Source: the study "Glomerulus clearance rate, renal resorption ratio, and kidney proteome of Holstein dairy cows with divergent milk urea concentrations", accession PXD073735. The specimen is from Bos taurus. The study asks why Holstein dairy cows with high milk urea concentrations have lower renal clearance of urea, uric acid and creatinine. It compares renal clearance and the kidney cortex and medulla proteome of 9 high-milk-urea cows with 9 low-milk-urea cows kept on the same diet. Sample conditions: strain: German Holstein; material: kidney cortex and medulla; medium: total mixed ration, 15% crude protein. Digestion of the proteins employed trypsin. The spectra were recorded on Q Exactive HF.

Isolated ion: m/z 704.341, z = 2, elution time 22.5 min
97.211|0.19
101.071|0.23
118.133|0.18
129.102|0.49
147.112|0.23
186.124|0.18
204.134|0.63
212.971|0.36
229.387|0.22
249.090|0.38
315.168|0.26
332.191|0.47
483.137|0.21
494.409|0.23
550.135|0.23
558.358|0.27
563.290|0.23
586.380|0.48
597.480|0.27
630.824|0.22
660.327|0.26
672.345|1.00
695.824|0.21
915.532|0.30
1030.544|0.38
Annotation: y1+ 147.112, y2+ 204.134, y3+ 332.191, y5+ 558.358, y8+ 915.532, y9+ 1030.544, y11++ 630.824, b2+ 249.090, y1-H2O+ 129.102, y2-H2O+ 186.124, y3-NH3+ 315.168, precursor-CH4SO++ 672.345, precursor-NH3++ 695.824, immonium Q 101.071
Putative peptide: M(+15.99)TEDNKDLLQGK, 99%
Modified residues: oxidation on M1
Cleavages seen: 8 of 11
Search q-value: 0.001
Source protein: Protein disulfide-isomerase A3 (PDIA3, P38657)
Residues: 247-258
Organism: Bos taurus
Precursor neutral mass: 1406.667 Da
Residues whose order the peaks leave open: N5-D7